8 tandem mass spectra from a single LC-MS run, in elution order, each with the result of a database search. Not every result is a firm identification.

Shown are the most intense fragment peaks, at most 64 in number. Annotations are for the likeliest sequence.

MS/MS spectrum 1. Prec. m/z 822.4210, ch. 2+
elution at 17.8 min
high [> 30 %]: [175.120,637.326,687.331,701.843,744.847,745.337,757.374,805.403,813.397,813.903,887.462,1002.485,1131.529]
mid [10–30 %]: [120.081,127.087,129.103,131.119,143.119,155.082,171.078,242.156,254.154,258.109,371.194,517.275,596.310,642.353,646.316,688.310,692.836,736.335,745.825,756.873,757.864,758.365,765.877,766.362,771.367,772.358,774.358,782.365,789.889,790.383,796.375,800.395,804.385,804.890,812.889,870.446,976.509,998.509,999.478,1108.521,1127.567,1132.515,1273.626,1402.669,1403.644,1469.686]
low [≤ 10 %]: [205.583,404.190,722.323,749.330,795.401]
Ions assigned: 175.120 -> y1; 258.109 -> int QE; 371.194 -> b3; 404.190 -> y3; 517.275 -> y4; 637.326 -> y10^2; 642.353 -> b5; 646.316 -> y5; 692.836 -> y11-H2O^2; 701.843 -> y11^2; 756.873 -> y12-H2O^2; 757.374 -> b6; 765.877 -> y12^2; 813.397 -> precursor-H2O^2; 813.903 -> precursor-NH3^2; 870.446 -> b7; 887.462 -> y7; 998.509 -> b8; 1002.485 -> y8; 1127.567 -> b9; 1131.529 -> y9; 1273.626 -> y10; 1402.669 -> y11
Peptide: LQEK[Methyl]EDLQELNDR, 90%
Theoretical neutral mass: 1642.8162 Da | Intensity explained: 46% | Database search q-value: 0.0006 | Measured neutral mass: 1642.827 Da

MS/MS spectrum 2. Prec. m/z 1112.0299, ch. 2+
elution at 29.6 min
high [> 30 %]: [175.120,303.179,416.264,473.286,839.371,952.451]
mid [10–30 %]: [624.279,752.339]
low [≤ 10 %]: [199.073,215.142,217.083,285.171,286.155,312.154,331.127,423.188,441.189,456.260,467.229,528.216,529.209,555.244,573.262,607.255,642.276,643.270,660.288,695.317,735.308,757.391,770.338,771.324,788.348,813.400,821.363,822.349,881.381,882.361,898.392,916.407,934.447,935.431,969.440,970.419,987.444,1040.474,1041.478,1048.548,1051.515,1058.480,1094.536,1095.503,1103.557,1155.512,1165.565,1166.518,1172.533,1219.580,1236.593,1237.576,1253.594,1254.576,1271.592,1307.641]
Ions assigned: 175.120 -> y1; 199.073 -> int SE-H2O; 215.142 -> a2; 217.083 -> int SE; 285.171 -> y2-H2O; 286.155 -> y2-NH3; 303.179 -> y2; 312.154 -> b3-H2O; 331.127 -> int SEN; 416.264 -> y3; 456.260 -> y4-NH3; 473.286 -> y4; 555.244 -> b5-H2O; 607.255 -> y5-NH3; 624.279 -> y5; 642.276 -> b6-H2O; 660.288 -> b6; 695.317 -> y6; 735.308 -> y7-NH3; 752.339 -> y7; 770.338 -> b7-H2O; 771.324 -> b7-NH3; 788.348 -> b7; 821.363 -> y8-H2O; 822.349 -> y8-NH3; 839.371 -> y8; 898.392 -> b8-H2O; 916.407 -> b8; 934.447 -> y9-H2O; 935.431 -> y9-NH3; 952.451 -> y9; 969.440 -> b9-H2O; 970.419 -> b9-NH3; 987.444 -> b9; 1040.474 -> b10-H2O; 1051.515 -> y10; 1058.480 -> b10; 1165.565 -> y11; 1172.533 -> b11; 1219.580 -> y12-NH3; 1236.593 -> y12; 1253.594 -> b12-H2O; 1254.576 -> b12-NH3; 1271.592 -> b12; 1307.641 -> y13
Peptide: ELSENSQQAANVLSGAC[Trioxidation]GLQR, 90%
Theoretical neutral mass: 2222.0233 Da | Intensity explained: 90% | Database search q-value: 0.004 | Measured neutral mass: 2222.045 Da

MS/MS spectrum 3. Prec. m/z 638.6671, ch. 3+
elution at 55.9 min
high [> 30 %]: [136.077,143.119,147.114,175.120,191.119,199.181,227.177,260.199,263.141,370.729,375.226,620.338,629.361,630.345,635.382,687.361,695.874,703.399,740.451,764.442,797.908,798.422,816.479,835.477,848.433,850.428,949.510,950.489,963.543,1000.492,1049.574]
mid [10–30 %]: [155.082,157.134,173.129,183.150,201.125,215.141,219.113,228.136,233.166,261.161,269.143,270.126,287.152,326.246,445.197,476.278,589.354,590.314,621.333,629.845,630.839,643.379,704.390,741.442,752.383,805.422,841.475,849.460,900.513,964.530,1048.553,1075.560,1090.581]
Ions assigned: 175.120 -> y1; 191.119 -> a2; 219.113 -> b2; 370.729 -> y7^2; 643.379 -> y6; 687.361 -> y13-NH3^2; 695.874 -> y13^2; 740.451 -> y7; 797.908 -> y15^2; 841.475 -> y8; 848.433 -> y16^2
Peptide: AFTGFIVEADTPGIQIGR + a sodium ion in place of a proton (+21.982 Da) (site open), 30%; or something unlisted, 70%
Measured neutral mass: 1912.979 Da

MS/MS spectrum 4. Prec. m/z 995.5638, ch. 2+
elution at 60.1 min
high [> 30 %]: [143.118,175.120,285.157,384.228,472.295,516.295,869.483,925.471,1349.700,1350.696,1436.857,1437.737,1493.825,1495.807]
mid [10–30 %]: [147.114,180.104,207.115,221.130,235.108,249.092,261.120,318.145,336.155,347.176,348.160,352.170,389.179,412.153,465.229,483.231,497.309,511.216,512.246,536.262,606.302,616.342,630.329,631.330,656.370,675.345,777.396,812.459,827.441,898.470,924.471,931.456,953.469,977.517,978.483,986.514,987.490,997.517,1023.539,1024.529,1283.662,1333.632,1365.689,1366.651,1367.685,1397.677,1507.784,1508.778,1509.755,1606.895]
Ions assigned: 143.118 -> a1; 175.120 -> y1; 285.157 -> b2; 384.228 -> b3; 497.309 -> b4; 656.370 -> y6; 827.441 -> y8; 898.470 -> y9; 1283.662 -> y14; 1493.825 -> y16; 1606.895 -> y17
Peptide: [Carbamidomethyl]-INVLPLGSGAIAGNPLGVDR, 40%; or something unlisted, 60%
Measured neutral mass: 1989.113 Da

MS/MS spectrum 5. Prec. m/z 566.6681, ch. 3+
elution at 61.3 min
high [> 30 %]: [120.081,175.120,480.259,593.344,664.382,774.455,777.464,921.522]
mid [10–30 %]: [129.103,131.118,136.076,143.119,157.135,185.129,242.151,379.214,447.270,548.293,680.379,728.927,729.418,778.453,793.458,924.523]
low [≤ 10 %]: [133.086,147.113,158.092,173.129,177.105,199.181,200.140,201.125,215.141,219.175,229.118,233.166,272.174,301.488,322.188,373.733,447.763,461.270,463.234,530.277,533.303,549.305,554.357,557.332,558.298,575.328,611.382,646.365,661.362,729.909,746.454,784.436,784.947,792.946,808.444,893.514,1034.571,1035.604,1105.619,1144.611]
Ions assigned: 120.081 -> imm(F); 136.076 -> imm(Y); 157.135 -> int LA-CO; 158.092 -> y1-NH3; 175.120 -> y1; 185.129 -> int LA; 200.140 -> int GK[Methyl]; 215.141 -> int LT; 242.151 -> b2; 322.188 -> y2; 379.214 -> y3; 461.270 -> b8^2; 463.234 -> y4-NH3; 480.259 -> y4; 554.357 -> b5; 575.328 -> y5-H2O; 593.344 -> y5; 611.382 -> b6; 646.365 -> y6-H2O; 664.382 -> y6; 680.379 -> b13-NH3^2; 728.927 -> y13^2; 746.454 -> a7; 774.455 -> b7; 777.464 -> y7; 784.436 -> y14-NH3^2; 792.946 -> y14^2; 921.522 -> b8; 924.523 -> y8; 1105.619 -> b10; 1144.611 -> y10
Peptide: LQGK[Methyl]LGYFLALTGFR, 85%; or something unlisted, 15%
Theoretical neutral mass: 1696.9665 Da | Intensity explained: 71% | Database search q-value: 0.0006 | Measured neutral mass: 1696.982 Da

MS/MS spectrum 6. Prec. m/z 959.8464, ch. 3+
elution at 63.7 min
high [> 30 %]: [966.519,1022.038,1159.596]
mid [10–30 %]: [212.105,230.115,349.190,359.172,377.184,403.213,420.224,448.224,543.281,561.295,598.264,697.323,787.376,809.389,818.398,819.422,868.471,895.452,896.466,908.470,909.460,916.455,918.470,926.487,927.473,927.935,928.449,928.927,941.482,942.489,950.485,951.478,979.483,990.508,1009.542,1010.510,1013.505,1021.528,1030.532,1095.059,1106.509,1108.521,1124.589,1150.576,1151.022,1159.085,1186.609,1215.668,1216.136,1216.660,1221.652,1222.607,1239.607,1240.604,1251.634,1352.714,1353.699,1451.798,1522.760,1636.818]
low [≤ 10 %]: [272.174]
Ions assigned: nothing assigned
Peptide: none found
Measured neutral mass: 2876.517 Da

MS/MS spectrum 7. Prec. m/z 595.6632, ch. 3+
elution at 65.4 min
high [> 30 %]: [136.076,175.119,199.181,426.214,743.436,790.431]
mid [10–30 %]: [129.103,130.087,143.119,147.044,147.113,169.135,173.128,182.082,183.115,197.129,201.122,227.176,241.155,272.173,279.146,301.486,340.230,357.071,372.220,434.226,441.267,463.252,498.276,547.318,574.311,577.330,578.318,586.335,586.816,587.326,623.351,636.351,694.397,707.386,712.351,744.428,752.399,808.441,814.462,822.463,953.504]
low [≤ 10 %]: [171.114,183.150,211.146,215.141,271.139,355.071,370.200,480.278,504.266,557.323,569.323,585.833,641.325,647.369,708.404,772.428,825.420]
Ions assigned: 129.103 -> y1-H2O; 130.087 -> y1-NH3; 136.076 -> imm(Y); 147.113 -> y1; 169.135 -> int PV-CO; 173.128 -> int IS-CO; 183.115 -> int IS-H2O; 183.150 -> int PL-CO; 197.129 -> int PV; 201.122 -> int IS; 211.146 -> int PL; 279.146 -> b2; 372.220 -> y7^2; 426.214 -> b3; 434.226 -> y4; 547.318 -> y5; 623.351 -> y12-NH3^2; 636.351 -> b5; 707.386 -> b6; 743.436 -> y7; 790.431 -> b7-H2O; 808.441 -> b7; 814.462 -> y8; 953.504 -> b8-H2O
Peptide: [Formyl]-IHFPLATYAPVISAEK, 85%; or something unlisted, 15%
Theoretical neutral mass: 1783.9509 Da | Intensity explained: 51% | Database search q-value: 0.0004 | Measured neutral mass: 1783.968 Da

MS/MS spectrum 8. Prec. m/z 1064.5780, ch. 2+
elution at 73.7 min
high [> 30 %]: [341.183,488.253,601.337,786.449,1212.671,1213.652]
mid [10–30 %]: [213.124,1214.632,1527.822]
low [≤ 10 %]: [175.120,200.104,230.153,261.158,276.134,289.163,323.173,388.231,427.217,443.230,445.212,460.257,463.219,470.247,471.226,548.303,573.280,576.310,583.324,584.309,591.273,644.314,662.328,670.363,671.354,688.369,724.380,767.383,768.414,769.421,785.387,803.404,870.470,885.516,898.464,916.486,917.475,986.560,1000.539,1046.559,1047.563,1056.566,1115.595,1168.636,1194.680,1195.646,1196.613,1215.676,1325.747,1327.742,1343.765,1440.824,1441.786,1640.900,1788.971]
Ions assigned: 175.120 -> y1; 200.104 -> int AQ; 213.124 -> b2; 276.134 -> int QF; 289.163 -> y2; 323.173 -> b3-H2O; 341.183 -> b3; 388.231 -> y3; 460.257 -> a4; 463.219 -> int FLSD; 470.247 -> b4-H2O; 471.226 -> b4-NH3; 488.253 -> b4; 576.310 -> y5; 583.324 -> b5-H2O; 584.309 -> b5-NH3; 601.337 -> b5; 670.363 -> b6-H2O; 688.369 -> b6; 769.421 -> y7-NH3; 785.387 -> b7-H2O; 786.449 -> y7; 803.404 -> b7; 885.516 -> y8; 898.464 -> b8-H2O; 916.486 -> b8; 986.560 -> y9; 1115.595 -> y10; 1195.646 -> y11-NH3; 1212.671 -> y11; 1325.747 -> y12; 1527.822 -> y14; 1640.900 -> y15
Peptide: [Formyl]-IAQFLSDIPETVPLSTVNR, 80%; or something unlisted, 20%
Measured neutral mass: 2127.141 Da

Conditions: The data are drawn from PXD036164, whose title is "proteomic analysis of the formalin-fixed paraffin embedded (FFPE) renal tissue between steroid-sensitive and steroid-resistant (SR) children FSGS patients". Sample from Homo sapiens. Protease: trypsin. For these measurements the instrument was Q Exactive HF and fragmentation was done by HCD.